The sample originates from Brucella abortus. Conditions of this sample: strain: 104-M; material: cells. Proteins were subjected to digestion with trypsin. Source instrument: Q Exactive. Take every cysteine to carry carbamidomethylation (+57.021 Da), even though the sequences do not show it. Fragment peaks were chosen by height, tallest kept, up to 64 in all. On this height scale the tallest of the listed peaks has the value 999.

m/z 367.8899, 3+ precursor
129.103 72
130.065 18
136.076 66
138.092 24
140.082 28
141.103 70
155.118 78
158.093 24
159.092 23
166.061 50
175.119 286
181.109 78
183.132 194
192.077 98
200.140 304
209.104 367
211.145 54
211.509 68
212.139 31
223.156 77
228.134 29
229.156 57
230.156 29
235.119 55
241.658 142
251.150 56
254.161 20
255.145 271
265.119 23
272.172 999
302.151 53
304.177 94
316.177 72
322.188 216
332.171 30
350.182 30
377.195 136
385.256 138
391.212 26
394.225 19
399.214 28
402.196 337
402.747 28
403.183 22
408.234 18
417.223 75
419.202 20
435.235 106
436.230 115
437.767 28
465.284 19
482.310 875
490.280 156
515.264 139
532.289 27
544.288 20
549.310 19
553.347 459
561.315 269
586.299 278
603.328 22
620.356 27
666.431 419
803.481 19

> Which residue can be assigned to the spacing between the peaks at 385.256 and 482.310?
They sit 97.054 apart, and that matches proline (P) (residue mass 97.053).

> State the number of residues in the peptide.
10 amino acid residues.

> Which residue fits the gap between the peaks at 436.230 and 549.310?
The spacing comes out at 113.080. That corresponds to leucine or isoleucine (L/I), residue mass 113.084.

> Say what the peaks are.
y(1) (175.119) | y(2) (272.172) | y(3) (385.256) | y(4) (482.310) | y(4)++ (241.658) | y(5) (553.347) | y(6) (666.431) | y(8)++ (437.767) | b(2) (228.134) | b(4) (436.230) | b(5) (549.310) | b(6) (620.356) | y(1)-NH3 (158.093) | y(2)-H2O (254.161) | y(2)-NH3 (255.145) | y(4)-NH3 (465.284) | b(4)-NH3 (419.202) | b(5)-NH3 (532.289) | b(6)-NH3 (603.328) | a(2) (200.140) | a(4) (408.234) | AH-CO internal (181.109) | AH internal (209.104) | PL internal (211.145) | HI-CO internal (223.156) | HI internal (251.150) | LAH internal (322.188)

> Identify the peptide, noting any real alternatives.
NLAHIAPLPR
Match confidence: 99%

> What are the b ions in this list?
b2, b4, b5 and b6.

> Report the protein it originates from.
Response regulator (BruAb1_1644, Q57BM0), residues 87 to 96.

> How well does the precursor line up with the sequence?
The theoretical m/z is 367.8891, which gives an error of +2.2 ppm.